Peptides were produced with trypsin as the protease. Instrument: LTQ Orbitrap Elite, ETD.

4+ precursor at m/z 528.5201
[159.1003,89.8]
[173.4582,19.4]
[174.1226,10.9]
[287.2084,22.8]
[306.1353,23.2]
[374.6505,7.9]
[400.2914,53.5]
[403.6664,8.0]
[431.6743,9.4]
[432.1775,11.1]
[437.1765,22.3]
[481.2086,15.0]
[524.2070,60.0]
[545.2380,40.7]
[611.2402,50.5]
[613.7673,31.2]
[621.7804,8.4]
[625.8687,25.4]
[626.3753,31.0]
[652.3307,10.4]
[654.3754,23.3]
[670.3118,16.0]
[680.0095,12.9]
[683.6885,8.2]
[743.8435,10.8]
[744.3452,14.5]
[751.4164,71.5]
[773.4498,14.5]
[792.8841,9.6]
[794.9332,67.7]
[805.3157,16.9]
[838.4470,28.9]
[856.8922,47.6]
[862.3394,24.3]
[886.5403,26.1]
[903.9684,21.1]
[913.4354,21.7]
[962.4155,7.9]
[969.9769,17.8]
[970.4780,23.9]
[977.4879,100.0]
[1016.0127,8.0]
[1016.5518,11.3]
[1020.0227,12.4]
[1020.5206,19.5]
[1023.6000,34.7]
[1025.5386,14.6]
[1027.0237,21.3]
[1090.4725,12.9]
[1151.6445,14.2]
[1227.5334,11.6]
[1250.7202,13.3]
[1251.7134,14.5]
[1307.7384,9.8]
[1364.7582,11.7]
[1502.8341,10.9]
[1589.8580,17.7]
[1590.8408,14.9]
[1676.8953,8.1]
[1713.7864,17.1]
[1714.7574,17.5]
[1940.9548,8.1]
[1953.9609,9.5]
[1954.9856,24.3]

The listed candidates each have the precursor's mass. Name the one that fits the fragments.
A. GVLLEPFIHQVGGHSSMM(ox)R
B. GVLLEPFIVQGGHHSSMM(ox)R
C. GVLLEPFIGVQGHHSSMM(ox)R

A, sequence GVLLEPFIHQVGGHSSMM(ox)R.

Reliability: very strong, 99%
Peak annotations: 159.1003 [z_1], 174.1226 [c_2], 287.2084 [c_3], 306.1353 [z_2], 374.6505 [z_6(2+)], 400.2914 [c_4], 431.6743 [z_8(2+)], 437.1765 [z_3], 481.2086 [z_9(2+)], 524.2070 [z_4], 545.2380 [z_10(2+)], 611.2402 [z_5], 613.7673 [z_11(2+)], 625.8687 [c_11(2+)], 626.3753 [c_11(2+) M+1], 654.3754 [c_12(2+)], 670.3118 [z_12(2+)], 680.0095 [z_18(3+)], 743.8435 [z_13(2+)], 744.3452 [z_13(2+) M+1], 751.4164 [c_14(2+)], 773.4498 [c_7], 794.9332 [c_15(2+)], 805.3157 [z_7], 838.4470 [c_16(2+)], 856.8922 [z_15(2+)], 862.3394 [z_8], 886.5403 [c_8], 903.9684 [c_17(2+)], 913.4354 [z_16(2+)], 962.4155 [z_9+H], 969.9769 [z_17(2+)], 970.4780 [z_17(2+) M+1], 977.4879 [c_18(2+)], 1023.6000 [c_9], 1090.4725 [z_10+H], 1151.6445 [c_10], 1227.5334 [z_11+H], 1250.7202 [c_11], 1251.7134 [c_11 M+1], 1307.7384 [c_12], 1364.7582 [c_13], 1713.7864 [z_15+H], 1953.9609 [c_18]